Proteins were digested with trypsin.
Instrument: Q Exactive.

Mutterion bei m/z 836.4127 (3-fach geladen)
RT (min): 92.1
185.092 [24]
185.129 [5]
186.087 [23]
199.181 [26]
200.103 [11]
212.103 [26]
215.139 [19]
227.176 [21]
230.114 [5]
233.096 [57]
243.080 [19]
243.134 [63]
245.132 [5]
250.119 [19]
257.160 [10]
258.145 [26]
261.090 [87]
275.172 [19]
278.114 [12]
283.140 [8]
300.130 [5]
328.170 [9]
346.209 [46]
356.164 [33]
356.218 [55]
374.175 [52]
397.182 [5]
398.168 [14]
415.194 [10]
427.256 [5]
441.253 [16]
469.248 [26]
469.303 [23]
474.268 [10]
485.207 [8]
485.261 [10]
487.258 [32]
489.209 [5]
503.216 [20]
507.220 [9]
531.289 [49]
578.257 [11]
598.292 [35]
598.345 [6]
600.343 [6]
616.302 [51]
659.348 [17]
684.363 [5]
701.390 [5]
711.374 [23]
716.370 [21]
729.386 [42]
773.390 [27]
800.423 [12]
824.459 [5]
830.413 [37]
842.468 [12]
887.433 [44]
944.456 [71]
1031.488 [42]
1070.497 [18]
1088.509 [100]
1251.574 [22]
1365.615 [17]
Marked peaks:
ion	m/z
y2 +QK	275.172
y3 +A	346.209
y4 +Q	474.268
y5 +G	531.289
y6 +Q	659.348
y7 +G	716.370
y8 +G	773.390
y9 +G	830.413
y10 +G	887.433
y11 +G	944.456
y12 +S	1031.488
y13 +G	1088.509
y14 +Y	1251.574
y15 +N	1365.615
b2 +EM	261.090
b3 +I	374.175
b4 +I	487.258
b5 +E	616.302
b6 +L	729.386
b7 +I	842.468
y2-H2O	257.160
y2-NH3	258.145
y13-H2O	1070.497
b2-H2O	243.080
b3-H2O	356.164
b4-H2O	469.248
b5-H2O	598.292
b6-H2O	711.374
b7-H2O	824.459
a2	233.096
a6	701.390
int. IA	185.129
int. AN	186.087
int. II-CO	199.181
int. QA	200.103
int. AGT-H2O	212.103
int. IE-CO	215.139
int. II	227.176
int. AGT	230.114
int. IE	243.134
int. MI	245.132
int. NY-CO	250.119
int. NY	278.114
int. GGGQ	300.130
int. IIE	356.218
int. ELIA	427.256
int. IIEL	469.303
Proposed peptide: EMIIELIAGTANYGSGGGGGQGQAQK
Reliability: 0.99
Also possible: nothing close
Modifications: none | Elemental formula: C105H171N31O38S | Calculated mass: 2506.2122 Da | Precursor mass error: +1.6 ppm | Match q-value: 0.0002 | Precursor neutral mass: 2506.216 Da